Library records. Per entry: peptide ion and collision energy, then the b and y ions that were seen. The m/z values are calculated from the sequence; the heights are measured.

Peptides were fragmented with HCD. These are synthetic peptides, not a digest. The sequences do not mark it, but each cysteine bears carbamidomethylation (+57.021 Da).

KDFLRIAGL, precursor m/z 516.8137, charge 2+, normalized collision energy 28
132.10 : 900 = y1
189.12 : 1100 = y2
244.13 : 1300 = b2
260.16 : 400 = y3
330.70 : 200 = b5 2+
373.24 : 400 = y4
387.24 : 300 = b6 2+
391.20 : 500 = b3
422.76 : 1899 = b7 2+
451.27 : 1000 = b8 2+
504.28 : 200 = b4
529.35 : 1400 = y5
642.43 : 1600 = y6
660.38 : 300 = b5
773.47 : 600 = b6
789.50 : 5698 = y7
844.50 : 500 = b7
901.53 : 300 = b8
904.53 : 10000 = y8

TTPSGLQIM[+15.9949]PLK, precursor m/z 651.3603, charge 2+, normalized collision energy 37
147.11 : 3799 = y1
203.10 : 3401 = b2
260.20 : 1400 = y2
357.25 : 10000 = y3
373.22 : 200 = y6 2+
504.29 : 3501 = y4
550.31 : 2700 = y10 2+
617.37 : 2500 = y5
745.43 : 2200 = y6
858.51 : 600 = y7
915.53 : 3201 = y8
1002.57 : 5801 = y9
1099.62 : 2000 = y10

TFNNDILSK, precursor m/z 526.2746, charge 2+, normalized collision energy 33
147.11 : 3201 = y1
234.14 : 3000 = y2
249.12 : 1801 = b2
347.23 : 3201 = y3
460.31 : 1600 = y4
475.75 : 300 = y8 2+
575.34 : 1100 = y5
592.24 : 200 = b5
689.38 : 2300 = y6
803.43 : 10000 = y7
950.49 : 900 = y8

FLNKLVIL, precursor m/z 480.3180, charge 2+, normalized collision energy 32
132.10 : 4600 = y1
245.19 : 3401 = y2
261.16 : 2200 = b2
358.23 : 200 = b6 2+
375.20 : 1100 = b3
503.30 : 2600 = b4
585.43 : 400 = y5
616.38 : 5498 = b5
699.48 : 1801 = y6
715.45 : 10000 = b6
812.56 : 300 = y7
828.53 : 1400 = b7

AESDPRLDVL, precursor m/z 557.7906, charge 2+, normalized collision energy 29
132.10 : 1700 = y1
201.09 : 4199 = b2
231.17 : 500 = y2
288.12 : 400 = b3
356.72 : 200 = y6 2+
403.15 : 400 = b4
442.71 : 200 = b8 2+
712.44 : 10000 = y6
827.46 : 700 = y7
884.41 : 2000 = b8
914.49 : 3701 = y8
983.48 : 1500 = b9
1043.54 : 100 = y9

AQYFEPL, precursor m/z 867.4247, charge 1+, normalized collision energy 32
132.10 : 1200 = y1
200.10 : 10000 = b2
229.15 : 7202 = y2
358.20 : 300 = y3
363.17 : 7100 = b3
510.23 : 1100 = b4
639.28 : 800 = b5

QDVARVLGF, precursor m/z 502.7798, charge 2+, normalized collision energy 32
166.09 : 10000 = y1
223.11 : 6699 = y2
244.09 : 1899 = b2
335.19 : 400 = b6 2+
336.19 : 500 = y3
343.16 : 700 = b3
420.24 : 2100 = b8 2+
570.30 : 700 = b5
591.36 : 2200 = y5
662.40 : 7500 = y6
669.37 : 900 = b6
761.47 : 7500 = y7
782.45 : 1100 = b7
839.47 : 1400 = b8
876.49 : 3301 = y8

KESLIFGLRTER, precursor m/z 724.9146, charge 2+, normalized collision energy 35
175.12 : 10000 = y1
258.14 : 1000 = b2
304.16 : 500 = y2
405.21 : 1200 = y3
458.26 : 900 = b4
552.83 : 1000 = y9 2+
561.31 : 600 = y4
571.34 : 900 = b5
596.35 : 4900 = y10 2+
660.87 : 1100 = y11 2+
878.48 : 1400 = y7
991.57 : 900 = y8
1044.62 : 500 = b9
1274.71 : 1200 = b11

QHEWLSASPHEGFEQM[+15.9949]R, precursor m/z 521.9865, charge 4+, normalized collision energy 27
175.12 : 300 = y1
266.12 : 500 = b2
291.13 : 200 = b4 2+
322.15 : 400 = y2
347.67 : 200 = b5 2+
391.19 : 400 = b6 2+
395.17 : 1300 = b3
450.21 : 1000 = y3
525.23 : 3000 = y8 2+
573.75 : 4700 = y9 2+
579.26 : 500 = y4
581.25 : 3501 = b4
617.27 : 2800 = y10 2+
652.79 : 3701 = y11 2+
694.33 : 1100 = b5
696.30 : 10000 = y12 2+
752.85 : 500 = y13 2+
753.84 : 400 = b13 2+
781.36 : 100 = b6
783.35 : 1100 = y6
912.39 : 900 = y7
1049.45 : 300 = y8

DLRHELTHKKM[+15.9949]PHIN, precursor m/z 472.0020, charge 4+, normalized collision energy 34
133.06 : 10000 = y1
193.11 : 200 = b3 2+
229.12 : 1700 = b2
246.14 : 2600 = y2
261.64 : 2800 = b4 2+
326.16 : 4500 = b5 2+
377.54 : 2100 = b9 3+
378.20 : 600 = y6 2+
382.71 : 2100 = b6 2+
383.20 : 2100 = y3
385.22 : 2300 = b3
412.23 : 400 = y10 3+
420.24 : 1100 = b10 3+
433.23 : 800 = b7 2+
442.24 : 1000 = y7 2+
469.25 : 400 = b11 3+
480.26 : 1801 = y4
500.93 : 100 = y12 3+
501.60 : 200 = b12 3+
501.76 : 1000 = b8 2+
510.77 : 1200 = y8 2+
522.28 : 3899 = b4
547.29 : 7598 = b13 3+
552.96 : 800 = y13 3+
561.30 : 1500 = y9 2+
565.81 : 1500 = b9 2+
584.98 : 1200 = b14 3+
617.84 : 800 = y10 2+
627.29 : 300 = y5
629.85 : 500 = b10 2+
651.32 : 2200 = b5
682.36 : 300 = y11 2+
755.39 : 500 = y6
764.40 : 600 = b6
865.45 : 800 = b7
883.48 : 200 = y7
1002.51 : 200 = b8